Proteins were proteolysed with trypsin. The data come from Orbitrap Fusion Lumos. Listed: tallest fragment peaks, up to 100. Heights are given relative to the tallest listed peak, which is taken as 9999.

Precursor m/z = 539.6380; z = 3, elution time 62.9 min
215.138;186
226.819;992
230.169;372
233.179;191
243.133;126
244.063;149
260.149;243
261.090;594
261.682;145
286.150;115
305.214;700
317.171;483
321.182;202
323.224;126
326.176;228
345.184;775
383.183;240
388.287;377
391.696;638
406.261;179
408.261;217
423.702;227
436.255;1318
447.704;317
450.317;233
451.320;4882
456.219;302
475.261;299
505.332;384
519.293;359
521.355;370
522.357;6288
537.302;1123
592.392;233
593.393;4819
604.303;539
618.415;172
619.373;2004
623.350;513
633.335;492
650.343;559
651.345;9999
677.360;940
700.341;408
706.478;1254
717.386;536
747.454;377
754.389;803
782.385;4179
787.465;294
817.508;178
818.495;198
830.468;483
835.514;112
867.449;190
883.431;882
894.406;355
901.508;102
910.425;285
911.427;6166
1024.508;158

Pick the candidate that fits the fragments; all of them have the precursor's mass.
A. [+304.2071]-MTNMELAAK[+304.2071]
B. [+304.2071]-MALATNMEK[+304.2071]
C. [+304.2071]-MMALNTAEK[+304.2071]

A, [+304.2071]-MTNMELAAK[+304.2071]. Count the b and y ions that match: 12 for A, 2 for B and 2 for C.

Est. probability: 0.99
Peak labels: 215.14 internal-EL-CO; 243.13 internal-EL; 261.09 internal-ME; 261.68 y2++; 305.21 intact tag; 408.26 a1+; 436.26 b1+; 451.32 y1+; 505.33 y2-NH3+; 519.29 b2-H2O+; 522.36 y2+; 537.30 b2+; 593.39 y3+; 623.35 a3+; 633.34 b3-H2O+; 651.35 b3+; 706.48 y4+; 754.39 a4+; 782.39 b4+; 817.51 y5-H2O+; 818.50 y5-NH3+; 835.51 y5+; 883.43 a5+; 894.41 b5-NH3+; 911.43 b5+; 1024.51 b6+